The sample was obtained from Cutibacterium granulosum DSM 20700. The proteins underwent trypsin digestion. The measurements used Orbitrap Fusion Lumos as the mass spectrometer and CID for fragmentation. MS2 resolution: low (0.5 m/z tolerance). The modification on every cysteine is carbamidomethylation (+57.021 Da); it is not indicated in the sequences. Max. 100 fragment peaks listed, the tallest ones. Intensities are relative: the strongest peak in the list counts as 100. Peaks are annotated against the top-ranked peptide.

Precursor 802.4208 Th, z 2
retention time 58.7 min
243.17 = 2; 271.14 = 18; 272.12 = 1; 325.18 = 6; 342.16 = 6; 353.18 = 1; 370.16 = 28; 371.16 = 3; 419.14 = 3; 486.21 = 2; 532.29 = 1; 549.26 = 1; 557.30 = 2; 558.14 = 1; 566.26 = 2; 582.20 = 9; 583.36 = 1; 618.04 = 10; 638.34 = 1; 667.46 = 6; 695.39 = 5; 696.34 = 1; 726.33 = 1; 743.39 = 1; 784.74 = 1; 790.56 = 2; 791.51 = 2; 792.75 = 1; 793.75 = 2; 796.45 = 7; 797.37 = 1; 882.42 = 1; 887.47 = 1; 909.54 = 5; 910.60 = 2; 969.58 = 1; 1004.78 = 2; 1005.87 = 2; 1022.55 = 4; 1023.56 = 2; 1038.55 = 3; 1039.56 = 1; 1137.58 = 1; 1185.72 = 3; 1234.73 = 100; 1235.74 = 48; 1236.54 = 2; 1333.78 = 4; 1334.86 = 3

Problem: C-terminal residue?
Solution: Arginine, R.

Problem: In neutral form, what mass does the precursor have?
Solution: By the relation M = (m/z − 1.00728) × 2, M is 1602.827 Da.

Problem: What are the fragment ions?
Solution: 419.14: y3; 582.20: y4; 796.45: y6; 1038.55: y8; 1234.73: y10; 618.04: y10^2; 1333.78: y11; 271.14: b3; 370.16: b4; 566.26: b6; 1022.55: b10; 1185.72: b11; 342.16: a4; 371.16: b4 13C; 583.36: y4 13C; 797.37: y6 13C; 1023.56: b10 13C; 1039.56: y8 13C; 1235.74: y10 13C; 1334.86: y11 13C

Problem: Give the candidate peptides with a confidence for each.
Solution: GNVVPVEITIYEDR, 0.99

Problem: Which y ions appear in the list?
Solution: y3, y4, y6, y8, y10 and y11.

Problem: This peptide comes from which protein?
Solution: Large ribosomal subunit protein uL11 (rplK, U1F717), residues 53 to 66.

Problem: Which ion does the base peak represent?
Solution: m/z 1234.73: y10, the last 10 residues (PVEITIYEDR), charge 1+.